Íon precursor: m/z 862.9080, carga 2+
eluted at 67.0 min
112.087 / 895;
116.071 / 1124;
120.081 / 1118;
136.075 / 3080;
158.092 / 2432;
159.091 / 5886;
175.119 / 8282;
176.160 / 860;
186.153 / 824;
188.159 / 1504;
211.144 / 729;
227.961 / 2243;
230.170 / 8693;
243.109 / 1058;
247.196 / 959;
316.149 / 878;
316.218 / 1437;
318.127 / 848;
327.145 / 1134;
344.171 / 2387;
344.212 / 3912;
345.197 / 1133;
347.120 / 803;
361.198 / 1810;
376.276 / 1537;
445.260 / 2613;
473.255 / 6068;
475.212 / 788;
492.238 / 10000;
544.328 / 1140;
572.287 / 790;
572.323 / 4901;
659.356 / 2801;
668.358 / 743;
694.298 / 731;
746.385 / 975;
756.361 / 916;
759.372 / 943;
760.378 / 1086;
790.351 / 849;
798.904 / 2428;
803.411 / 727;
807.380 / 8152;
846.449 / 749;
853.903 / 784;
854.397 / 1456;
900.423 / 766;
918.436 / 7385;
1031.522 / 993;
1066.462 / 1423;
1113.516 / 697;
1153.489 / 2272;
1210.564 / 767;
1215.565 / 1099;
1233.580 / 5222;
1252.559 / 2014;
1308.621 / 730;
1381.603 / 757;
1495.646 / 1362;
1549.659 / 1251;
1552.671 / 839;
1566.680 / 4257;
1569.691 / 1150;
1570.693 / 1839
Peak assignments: 175.119 is y1, 361.198 is y2, 492.238 is y3, 694.298 is y5, 807.380 is y6, 1066.462 is y9, 1153.489 is y10, 1252.559 is y11, 1381.603 is y12, 344.212 is b1, 473.255 is b2, 572.323 is b3, 659.356 is b4, 746.385 is b5, 803.411 is b6, 918.436 is b7, 1031.522 is b8, 1233.580 is b10, 158.092 is y1-NH3, 344.171 is y2-NH3, 475.212 is y3-NH3, 790.351 is y6-NH3, 900.423 is b7-H2O, 1215.565 is b10-H2O, 316.218 is a1, 445.260 is a2, 544.328 is a3, 853.903 is precursor-H2O 2+, 854.397 is precursor-NH3 2+, 316.149 is internal EVS, 318.127 is internal MW, 347.120 is internal SSGD, 112.087 is Imm-R-NH3, 159.091 is Imm-W, 230.170 is intact tag
Suggested sequence: [TMT6plex]-NEVSSGDLSDMWR
Posterior probability: 0.99
Molecular formula: C69[13C]4H114N19[15N]O26S; Calculated mass: 1723.8038 Da; Mass error: -1.4 ppm; Bonds covered: 11 of 12; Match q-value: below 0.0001; From protein: Signal recognition particle subunit SRP72 (Srp72, Q5BHY9); Position in protein: 433-445; Protein's organism: Drosophila melanogaster

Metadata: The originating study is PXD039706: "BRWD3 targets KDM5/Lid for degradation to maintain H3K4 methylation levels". Taxonomy: Drosophila melanogaster. The protein sample was treated with trypsin for digestion. Spectra were acquired by HCD fragmentation; the instrument was Orbitrap Fusion.